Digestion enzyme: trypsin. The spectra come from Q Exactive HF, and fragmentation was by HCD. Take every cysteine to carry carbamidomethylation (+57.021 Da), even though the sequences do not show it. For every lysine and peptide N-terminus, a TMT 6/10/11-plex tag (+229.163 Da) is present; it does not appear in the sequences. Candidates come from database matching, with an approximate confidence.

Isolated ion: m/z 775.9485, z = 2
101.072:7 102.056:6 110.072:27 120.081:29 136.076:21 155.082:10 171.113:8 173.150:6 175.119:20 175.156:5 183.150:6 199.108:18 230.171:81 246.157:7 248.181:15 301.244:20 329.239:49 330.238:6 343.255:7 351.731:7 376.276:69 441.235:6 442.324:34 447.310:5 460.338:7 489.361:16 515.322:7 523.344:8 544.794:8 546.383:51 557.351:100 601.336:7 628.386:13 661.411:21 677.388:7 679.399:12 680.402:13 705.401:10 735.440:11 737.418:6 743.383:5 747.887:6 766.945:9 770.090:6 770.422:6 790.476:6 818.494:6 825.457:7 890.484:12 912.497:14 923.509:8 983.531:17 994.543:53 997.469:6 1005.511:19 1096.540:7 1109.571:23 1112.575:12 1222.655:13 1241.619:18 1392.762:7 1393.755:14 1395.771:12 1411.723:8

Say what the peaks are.
y1 at 376.276, y2 at 489.361, y3 at 546.383, y4 at 661.411, y6 at 923.509, y7 at 994.543, y8 at 1109.571, y9 at 1222.655, b1 at 329.239, b2 at 442.324, b3 at 557.351, b4 at 628.386, b6 at 890.484, b7 at 1005.511, a1 at 301.244, parent-18^2+ at 766.945, internal GL at 171.113, imm F at 120.081, tag ion at 230.171

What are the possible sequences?
VIN[Deamidated]AFDDGLK (prob. 99%)

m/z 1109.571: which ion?
The ion y8 gives the peak at m/z 1109.571; it corresponds to the last 8 residues (NAFDDGLK), charge 1+.

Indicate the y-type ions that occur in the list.
y1, y2, y3, y4, y6, y7, y8 and y9.

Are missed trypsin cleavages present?
Missed sites: 0.

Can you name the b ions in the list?
b1, b2, b3, b4, b6 and b7.